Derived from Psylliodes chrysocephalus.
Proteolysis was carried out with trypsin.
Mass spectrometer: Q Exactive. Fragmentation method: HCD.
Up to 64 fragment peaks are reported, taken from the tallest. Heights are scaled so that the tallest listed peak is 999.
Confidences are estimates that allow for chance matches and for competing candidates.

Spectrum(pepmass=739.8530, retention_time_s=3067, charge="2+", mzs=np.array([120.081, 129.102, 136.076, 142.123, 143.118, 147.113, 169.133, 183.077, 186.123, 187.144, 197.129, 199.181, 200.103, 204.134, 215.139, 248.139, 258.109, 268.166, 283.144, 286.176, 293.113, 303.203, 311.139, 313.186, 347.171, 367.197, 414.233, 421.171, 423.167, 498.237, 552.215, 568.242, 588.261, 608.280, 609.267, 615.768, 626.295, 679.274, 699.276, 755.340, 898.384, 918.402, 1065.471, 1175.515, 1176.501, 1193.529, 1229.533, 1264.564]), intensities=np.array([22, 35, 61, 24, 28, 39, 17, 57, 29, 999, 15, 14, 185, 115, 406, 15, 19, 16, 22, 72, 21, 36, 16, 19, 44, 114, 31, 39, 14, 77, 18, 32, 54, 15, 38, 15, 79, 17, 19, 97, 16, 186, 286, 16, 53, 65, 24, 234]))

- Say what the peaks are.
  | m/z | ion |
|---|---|
| 147.113 | y1 |
| 204.134 | y2 |
| 367.197 | y3 |
| 498.237 | y4 |
| 626.295 | y5 |
| 755.340 | y6 |
| 918.402 | y7 |
| 1065.471 | y8 |
| 1193.529 | y9 |
| 1264.564 | y10 |
| 215.139 | b2 |
| 286.176 | b3 |
| 414.233 | b4 |
| 129.102 | y1-18 |
| 186.123 | y2-18 |
| 609.267 | y5-17 |
| 1175.515 | y9-18 |
| 1176.501 | y9-17 |
| 588.261 | y9-18^2 |
| 197.129 | b2-18 |
| 268.166 | b3-18 |
| 187.144 | a2 |
| 200.103 | int AQ |
| 258.109 | int EQ |
| 283.144 | int FY-28 |
| 293.113 | int YE |
| 311.139 | int FY |
| 313.186 | int IAQ |
| 347.171 | int AQF |
| 421.171 | int YEQ |
| 423.167 | int QMY |
| 552.215 | int YEQM |
| 568.242 | int QFYE |
| 120.081 | F immonium |
| 136.076 | Y immonium |

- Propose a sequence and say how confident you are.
  #1 TIAQFYEQMYGK - 99%

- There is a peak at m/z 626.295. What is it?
  Ion y5 is the peak at m/z 626.295: the last 5 residues (QMYGK), charge 1+.

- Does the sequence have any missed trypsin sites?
  Zero.

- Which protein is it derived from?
  Annexin (PSYICH_LOCUS8750, A0A9P0GAD9), residues 130 to 141.

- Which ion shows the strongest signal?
  Ion: a2. m/z: 187.144. Corresponds to the first 2 residues (TI), charge 1+, minus CO.